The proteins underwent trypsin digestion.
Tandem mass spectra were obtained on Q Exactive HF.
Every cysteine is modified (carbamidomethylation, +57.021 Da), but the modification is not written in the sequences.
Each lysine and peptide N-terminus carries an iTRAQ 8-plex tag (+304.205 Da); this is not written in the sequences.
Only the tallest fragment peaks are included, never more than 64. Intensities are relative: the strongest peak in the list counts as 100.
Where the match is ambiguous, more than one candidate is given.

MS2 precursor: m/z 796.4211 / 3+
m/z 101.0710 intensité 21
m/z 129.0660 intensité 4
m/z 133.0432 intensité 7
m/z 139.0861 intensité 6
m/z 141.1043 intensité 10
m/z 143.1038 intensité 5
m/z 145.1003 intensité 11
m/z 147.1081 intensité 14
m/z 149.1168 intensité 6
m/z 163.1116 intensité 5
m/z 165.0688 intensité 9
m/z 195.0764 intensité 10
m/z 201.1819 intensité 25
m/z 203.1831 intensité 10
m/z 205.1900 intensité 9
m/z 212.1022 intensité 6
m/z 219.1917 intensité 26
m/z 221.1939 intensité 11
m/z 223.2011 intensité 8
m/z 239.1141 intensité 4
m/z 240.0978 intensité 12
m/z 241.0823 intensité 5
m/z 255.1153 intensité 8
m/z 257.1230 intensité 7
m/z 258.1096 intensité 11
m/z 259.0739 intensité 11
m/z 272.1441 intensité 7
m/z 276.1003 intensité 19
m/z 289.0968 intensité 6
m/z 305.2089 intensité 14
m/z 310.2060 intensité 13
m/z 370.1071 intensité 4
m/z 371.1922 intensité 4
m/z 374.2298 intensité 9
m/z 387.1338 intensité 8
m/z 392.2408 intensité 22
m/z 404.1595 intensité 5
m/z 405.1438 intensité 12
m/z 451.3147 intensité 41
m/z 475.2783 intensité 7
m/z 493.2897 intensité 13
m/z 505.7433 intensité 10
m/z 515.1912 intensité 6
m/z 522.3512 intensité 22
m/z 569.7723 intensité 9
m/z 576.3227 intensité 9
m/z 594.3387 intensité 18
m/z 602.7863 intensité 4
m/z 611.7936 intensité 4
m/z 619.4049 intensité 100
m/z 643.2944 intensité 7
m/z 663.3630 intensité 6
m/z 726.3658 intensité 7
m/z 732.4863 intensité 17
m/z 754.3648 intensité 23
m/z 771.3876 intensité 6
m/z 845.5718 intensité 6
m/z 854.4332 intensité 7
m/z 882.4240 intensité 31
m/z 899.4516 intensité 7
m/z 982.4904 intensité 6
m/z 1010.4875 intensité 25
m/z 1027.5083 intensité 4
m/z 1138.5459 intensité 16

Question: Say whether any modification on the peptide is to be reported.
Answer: Yes, it is modified: oxidation on M8.

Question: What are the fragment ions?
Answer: 451.3147 y1 +K, 522.3512 y2 +A, 619.4049 y3 +P, 310.2060 y3++, 732.4863 y4 +L, 845.5718 y5 +L, 392.2408 b1 +S, 493.2897 b2 +T, 594.3387 b3 +T, 754.3648 b4 +C, 882.4240 b5 +Q, 1010.4875 b6 +Q, 1138.5459 b7 +Q, 475.2783 b2-H2O, 576.3227 b3-H2O, 854.4332 a5, 982.4904 a6, 257.1230 int. QQ, 276.1003 int. QM[+15.9949], 289.0968 int. CQ, 371.1922 int. QEL, 387.1338 int. M[+15.9949]QE-H2O, 404.1595 int. QQM[+15.9949], 405.1438 int. M[+15.9949]QE, 101.0710 Imm-Q, 133.0432 Imm-C(cam), 305.2089 whole tag

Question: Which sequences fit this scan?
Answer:
1. STTCQQQM[+15.9949]QELLPAK (99%)

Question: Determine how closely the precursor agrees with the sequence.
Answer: The computed m/z is 796.4221; the error is therefore -1.3 ppm.